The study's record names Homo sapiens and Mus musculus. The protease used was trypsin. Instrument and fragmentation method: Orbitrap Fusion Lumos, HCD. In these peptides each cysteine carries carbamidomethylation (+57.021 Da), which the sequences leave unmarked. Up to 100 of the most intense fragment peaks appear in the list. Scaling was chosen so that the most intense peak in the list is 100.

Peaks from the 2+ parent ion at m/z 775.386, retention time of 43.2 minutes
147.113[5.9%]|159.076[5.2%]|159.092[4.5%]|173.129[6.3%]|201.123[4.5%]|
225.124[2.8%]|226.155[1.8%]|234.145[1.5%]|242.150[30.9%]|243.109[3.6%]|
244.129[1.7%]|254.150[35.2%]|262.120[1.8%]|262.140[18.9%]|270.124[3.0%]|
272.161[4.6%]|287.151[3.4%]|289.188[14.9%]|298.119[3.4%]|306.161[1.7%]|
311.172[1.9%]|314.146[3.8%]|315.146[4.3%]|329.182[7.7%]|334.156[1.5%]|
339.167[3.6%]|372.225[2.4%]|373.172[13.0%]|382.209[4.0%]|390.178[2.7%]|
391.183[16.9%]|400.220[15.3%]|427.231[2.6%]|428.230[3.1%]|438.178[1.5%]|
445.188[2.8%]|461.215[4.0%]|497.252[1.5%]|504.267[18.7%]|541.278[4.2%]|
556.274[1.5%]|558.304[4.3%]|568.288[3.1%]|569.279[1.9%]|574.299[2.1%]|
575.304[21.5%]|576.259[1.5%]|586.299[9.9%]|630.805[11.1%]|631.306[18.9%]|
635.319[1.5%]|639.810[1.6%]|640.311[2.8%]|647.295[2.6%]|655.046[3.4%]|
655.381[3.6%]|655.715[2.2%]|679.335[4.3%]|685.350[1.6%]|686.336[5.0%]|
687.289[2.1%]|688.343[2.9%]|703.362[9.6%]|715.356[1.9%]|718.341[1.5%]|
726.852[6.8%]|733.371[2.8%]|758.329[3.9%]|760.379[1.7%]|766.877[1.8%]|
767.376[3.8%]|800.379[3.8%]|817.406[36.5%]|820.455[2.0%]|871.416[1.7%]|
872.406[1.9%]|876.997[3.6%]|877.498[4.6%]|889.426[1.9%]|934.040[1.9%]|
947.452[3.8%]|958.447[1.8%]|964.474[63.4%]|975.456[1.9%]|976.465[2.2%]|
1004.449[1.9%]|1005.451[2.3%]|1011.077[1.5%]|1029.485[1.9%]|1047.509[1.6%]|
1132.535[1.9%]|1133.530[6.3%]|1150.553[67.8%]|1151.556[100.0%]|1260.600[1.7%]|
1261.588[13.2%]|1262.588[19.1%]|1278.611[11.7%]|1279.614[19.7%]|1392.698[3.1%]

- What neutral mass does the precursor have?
  1548.757 Da, where the mass equals 2 times (m/z − 1.00728).

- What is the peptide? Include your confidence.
  ASLQWFNQALEDK (prob. 0.99)

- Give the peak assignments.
  147.113: y1, 159.076: b2, 159.092: imm W, 173.129: internal-SL-CO, 201.123: internal-SL, 242.150: internal-LQ, 243.109: internal-NQ, 244.129: y2-H2O, 254.150: b3-H2O, 262.120: internal-FN, 262.140: y2, 272.161: b3, 287.151: internal-QW-CO, 306.161: internal-WF-CO, 311.172: internal-SLQ-H2O, 314.146: internal-NQA, 315.146: internal-QW, 329.182: internal-SLQ, 334.156: internal-WF, 372.225: a4, 373.172: y3-H2O, 382.209: b4-H2O, 390.178: internal-FNQ, 391.183: y3, 400.220: b4, 427.231: internal-NQAL, 428.230: internal-LQW, 461.215: internal-FNQA, 504.267: y4, 558.304: a5, 568.288: b5-H2O, 569.279: b5-NH3, 575.304: y5, 576.259: internal-QWFN, 586.299: b5, 630.805: y10-H2O^2, 639.810: y10^2, 685.350: y6-H2O, 686.336: y6-NH3, 703.362: y6, 715.356: b6-H2O, 733.371: b6, 766.877: precursor-NH3^2, 800.379: y7-NH3, 817.406: y7, 947.452: y8-NH3, 958.447: b8-NH3, 964.474: y8, 1029.485: b9-NH3, 1132.535: y9-H2O, 1133.530: y9-NH3, 1150.553: y9, 1260.600: y10-H2O, 1261.588: y10-NH3, 1262.588: y10-NH3 M+1, 1278.611: y10